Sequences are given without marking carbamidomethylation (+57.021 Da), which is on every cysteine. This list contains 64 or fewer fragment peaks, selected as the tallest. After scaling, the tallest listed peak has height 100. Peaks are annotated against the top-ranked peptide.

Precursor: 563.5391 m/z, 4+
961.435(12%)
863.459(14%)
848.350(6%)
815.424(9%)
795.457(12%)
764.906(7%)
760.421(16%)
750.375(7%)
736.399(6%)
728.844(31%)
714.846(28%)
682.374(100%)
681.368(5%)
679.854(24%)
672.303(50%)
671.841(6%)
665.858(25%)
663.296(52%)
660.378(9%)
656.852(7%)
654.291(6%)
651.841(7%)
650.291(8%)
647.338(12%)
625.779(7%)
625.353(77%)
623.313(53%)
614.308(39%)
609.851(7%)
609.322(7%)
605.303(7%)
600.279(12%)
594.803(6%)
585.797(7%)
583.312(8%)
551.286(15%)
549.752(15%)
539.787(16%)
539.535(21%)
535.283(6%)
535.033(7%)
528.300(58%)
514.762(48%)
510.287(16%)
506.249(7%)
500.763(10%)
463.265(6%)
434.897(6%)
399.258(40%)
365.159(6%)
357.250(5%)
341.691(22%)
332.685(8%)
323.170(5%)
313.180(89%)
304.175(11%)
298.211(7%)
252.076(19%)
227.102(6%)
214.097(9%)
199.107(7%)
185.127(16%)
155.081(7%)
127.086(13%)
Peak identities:
mz,ion
185.127,y1
298.211,y2
399.258,y3
528.300,y4
625.353,y5
313.180,y5^2
682.374,y6
341.691,y6^2
795.457,y7
848.350,b7
961.435,b8
549.752,b9^2
600.279,b10^2
672.303,b12^2
728.844,b13^2
510.287,y4-18
304.175,y5-18^2
332.685,y6-18^2
463.265,b4-18
535.283,b5-17
750.375,b7-98
863.459,b8-98
500.763,b9-98^2
551.286,b10-98^2
594.803,b11-98^2
623.313,b12-98^2
663.296,b12-18^2
679.854,b13-98^2
736.399,b14-98^2
764.906,b15-98^2
127.086,GP-28 internal
155.081,GP internal
199.107,PE-28 internal
227.102,PE internal
Ranked matches:
1. R[Label:13C(6)15N(4)]QVSAS[Phospho]ELHTSGILGPETLR[Label:13C(6)15N(4)], 55%
2. R[Label:13C(6)15N(4)]QVS[Phospho]ASELHTSGILGPETLR[Label:13C(6)15N(4)], 45%
Protein match: Epiplakin (EPPK1, P58107)

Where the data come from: The specimen is from Homo sapiens. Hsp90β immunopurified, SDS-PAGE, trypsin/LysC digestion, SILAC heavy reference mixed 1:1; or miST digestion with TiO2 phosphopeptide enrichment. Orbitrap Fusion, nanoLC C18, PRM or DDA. The spectra were recorded on Orbitrap Fusion.